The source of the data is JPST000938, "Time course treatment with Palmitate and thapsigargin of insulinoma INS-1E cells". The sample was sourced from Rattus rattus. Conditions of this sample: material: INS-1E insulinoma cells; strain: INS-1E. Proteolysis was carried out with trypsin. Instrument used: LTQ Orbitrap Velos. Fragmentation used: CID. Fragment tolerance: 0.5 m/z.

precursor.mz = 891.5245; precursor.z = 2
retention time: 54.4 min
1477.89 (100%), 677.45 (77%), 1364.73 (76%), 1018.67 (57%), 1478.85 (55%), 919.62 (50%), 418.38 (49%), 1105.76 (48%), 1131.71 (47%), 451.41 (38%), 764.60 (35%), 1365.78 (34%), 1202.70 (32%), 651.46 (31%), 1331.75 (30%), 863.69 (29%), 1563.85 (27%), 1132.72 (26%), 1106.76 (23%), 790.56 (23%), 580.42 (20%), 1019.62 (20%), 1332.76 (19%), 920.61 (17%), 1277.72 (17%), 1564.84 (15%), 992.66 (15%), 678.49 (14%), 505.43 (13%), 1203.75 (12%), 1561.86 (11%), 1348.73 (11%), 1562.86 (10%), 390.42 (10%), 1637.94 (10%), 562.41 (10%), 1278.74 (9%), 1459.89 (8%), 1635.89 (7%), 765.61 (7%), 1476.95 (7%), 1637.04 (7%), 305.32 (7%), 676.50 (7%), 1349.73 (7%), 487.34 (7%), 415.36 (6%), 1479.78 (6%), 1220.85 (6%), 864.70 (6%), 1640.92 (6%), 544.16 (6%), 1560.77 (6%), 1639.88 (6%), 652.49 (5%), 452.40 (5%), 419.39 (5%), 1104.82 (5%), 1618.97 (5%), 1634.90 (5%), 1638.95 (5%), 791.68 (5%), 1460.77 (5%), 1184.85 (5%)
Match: (+304.21)-ISGDLEVLAEK(+304.21) (99%)
Molecular formula: C65[13C]14H136N18[15N]2O25
Mass error: -2.9 ppm
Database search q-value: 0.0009
Observed mass: 1781.034 Da
Residues the ladder does not order: none
Peak assignments: 390.42 is a1, 418.38 is b1, 419.39 is b1 13C, 451.41 is y1, 452.40 is y1 13C, 487.34 is b2-H2O, 505.43 is b2, 562.41 is b3, 580.42 is y2, 651.46 is y3, 652.49 is y3 13C, 677.45 is b4, 678.49 is b4 13C, 764.60 is y4, 765.61 is y4 13C, 790.56 is b5, 791.68 is b5 13C, 863.69 is y5, 864.70 is y5 13C, 919.62 is b6, 920.61 is b6 13C, 992.66 is y6, 1018.67 is b7, 1019.62 is b7 13C, 1105.76 is y7, 1106.76 is y7 13C, 1131.71 is b8, 1132.72 is b8 13C, 1184.85 is b9-H2O, 1202.70 is b9, 1220.85 is y8, 1277.72 is y9, 1278.74 is y9 13C, 1331.75 is b10, 1332.76 is b10 13C, 1364.73 is y10, 1365.78 is y10 13C